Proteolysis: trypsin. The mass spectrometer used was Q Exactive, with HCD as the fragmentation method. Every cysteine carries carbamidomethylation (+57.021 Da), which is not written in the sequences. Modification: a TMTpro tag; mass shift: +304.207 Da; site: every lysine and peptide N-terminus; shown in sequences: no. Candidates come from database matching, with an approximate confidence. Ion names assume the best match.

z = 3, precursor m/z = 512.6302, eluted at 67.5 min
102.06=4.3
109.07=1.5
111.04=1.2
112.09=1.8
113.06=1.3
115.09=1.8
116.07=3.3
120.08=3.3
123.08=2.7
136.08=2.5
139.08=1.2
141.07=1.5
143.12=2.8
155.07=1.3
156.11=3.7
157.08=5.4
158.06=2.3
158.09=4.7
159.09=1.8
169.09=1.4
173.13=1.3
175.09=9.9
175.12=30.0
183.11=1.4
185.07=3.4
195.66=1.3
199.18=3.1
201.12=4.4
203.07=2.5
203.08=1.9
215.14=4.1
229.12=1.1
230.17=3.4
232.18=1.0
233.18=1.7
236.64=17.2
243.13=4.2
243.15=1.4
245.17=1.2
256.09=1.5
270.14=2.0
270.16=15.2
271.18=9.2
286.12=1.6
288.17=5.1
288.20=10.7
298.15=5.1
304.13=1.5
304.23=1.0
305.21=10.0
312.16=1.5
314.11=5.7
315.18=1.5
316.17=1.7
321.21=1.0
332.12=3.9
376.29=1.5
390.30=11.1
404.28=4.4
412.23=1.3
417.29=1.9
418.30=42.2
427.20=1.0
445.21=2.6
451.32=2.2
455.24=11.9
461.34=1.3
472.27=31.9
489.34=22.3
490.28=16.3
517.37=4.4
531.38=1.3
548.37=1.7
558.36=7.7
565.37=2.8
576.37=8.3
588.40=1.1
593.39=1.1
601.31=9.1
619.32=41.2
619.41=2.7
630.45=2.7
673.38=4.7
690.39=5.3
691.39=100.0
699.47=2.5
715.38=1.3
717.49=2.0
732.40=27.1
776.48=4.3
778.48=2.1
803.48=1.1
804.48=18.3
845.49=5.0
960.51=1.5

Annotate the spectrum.
175.12	y1
288.20	y2
490.28	y3
619.32	y4
732.40	y5
845.49	y6
960.51	y7
418.30	b1
489.34	b2
576.37	b3
691.39	b4
804.48	b5
158.09	y1-NH3
271.18	y2-NH3
472.27	y3-H2O
601.31	y4-H2O
558.36	b3-H2O
673.38	b4-H2O
390.30	a1
461.34	a2
548.37	a3
776.48	a5
201.12	internal DL-CO
203.07	internal SD
215.14	internal LE-CO
229.12	internal DL
243.13	internal LE
288.17	internal W[+15.9949]I-CO
304.13	internal EW[+15.9949]-CO
314.11	internal EW[+15.9949]-H2O
316.17	internal W[+15.9949]I
332.12	internal EW[+15.9949]
427.20	internal LEW[+15.9949]-H2O
445.21	internal LEW[+15.9949]
102.06	immonium E
112.09	immonium R-NH3
159.09	immonium W
305.21	whole tag

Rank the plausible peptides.
LASDLLEW[+15.9949]IR
Reliability: fairly confident

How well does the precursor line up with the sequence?
Since the calculated m/z is 512.6299, the error works out to +0.5 ppm.

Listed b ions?
b1, b2, b3, b4 and b5.

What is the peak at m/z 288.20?
At m/z 288.20 the ion is y2, which denotes the last 2 residues (IR), charge 1+.

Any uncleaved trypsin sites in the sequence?
No missed cleavages.